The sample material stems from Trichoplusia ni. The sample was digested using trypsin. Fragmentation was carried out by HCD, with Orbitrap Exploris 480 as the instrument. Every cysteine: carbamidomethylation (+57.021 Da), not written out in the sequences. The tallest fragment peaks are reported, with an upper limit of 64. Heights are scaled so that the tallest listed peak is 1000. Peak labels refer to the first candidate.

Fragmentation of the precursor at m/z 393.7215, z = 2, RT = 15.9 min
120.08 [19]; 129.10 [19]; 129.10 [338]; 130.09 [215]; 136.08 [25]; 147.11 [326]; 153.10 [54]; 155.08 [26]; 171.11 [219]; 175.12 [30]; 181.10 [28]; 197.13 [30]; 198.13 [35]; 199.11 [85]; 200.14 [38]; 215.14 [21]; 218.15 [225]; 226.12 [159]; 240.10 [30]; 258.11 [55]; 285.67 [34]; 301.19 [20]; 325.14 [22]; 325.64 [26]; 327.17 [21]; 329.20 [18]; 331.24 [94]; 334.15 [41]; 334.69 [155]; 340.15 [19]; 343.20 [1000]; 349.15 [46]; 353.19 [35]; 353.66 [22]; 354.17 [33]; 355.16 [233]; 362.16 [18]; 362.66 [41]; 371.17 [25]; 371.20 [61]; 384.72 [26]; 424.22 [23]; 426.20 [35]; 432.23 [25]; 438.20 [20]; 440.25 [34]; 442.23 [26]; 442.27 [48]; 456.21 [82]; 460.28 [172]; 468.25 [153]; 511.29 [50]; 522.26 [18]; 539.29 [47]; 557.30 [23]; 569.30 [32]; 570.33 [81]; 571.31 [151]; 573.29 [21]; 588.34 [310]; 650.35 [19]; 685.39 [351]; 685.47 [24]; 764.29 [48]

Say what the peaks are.
* 147.11 = y1 +K
* 218.15 = y2 +A
* 331.24 = y3 +I
* 460.28 = y4 +E
* 588.34 = y5 +Q
* 685.39 = y6 +P
* 343.20 = y6++
* 199.11 = b2 +TP
* 327.17 = b3 +Q
* 456.21 = b4 +E
* 569.30 = b5 +I
* 129.10 = y1-H2O
* 130.09 = y1-NH3
* 200.14 = y2-H2O
* 442.27 = y4-H2O
* 570.33 = y5-H2O
* 571.31 = y5-NH3
* 285.67 = y5-H2O++
* 334.69 = y6-NH3++
* 181.10 = b2-H2O
* 438.20 = b4-H2O
* 171.11 = a2
* 384.72 = precursor-H2O++
* 198.13 = internal PQ-CO
* 226.12 = internal PQ
* 240.10 = internal QE-H2O
* 258.11 = internal QE
* 353.19 = internal QEI-H2O
* 355.16 = internal PQE
* 371.20 = internal QEI
* 442.23 = internal QEIA
* 468.25 = internal PQEI
* 539.29 = internal PQEIA

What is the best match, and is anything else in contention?
TPQEIAK (prob. 99%)

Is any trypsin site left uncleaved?
Missed cleavages: none.

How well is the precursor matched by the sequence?
The error is +0.2 ppm, given a calculated m/z of 393.7214.

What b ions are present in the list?
b2, b3, b4 and b5.

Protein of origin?
Conserved oligomeric Golgi complex subunit 5 (LOC113493798, A0A7E5VH32), residues 648 to 654.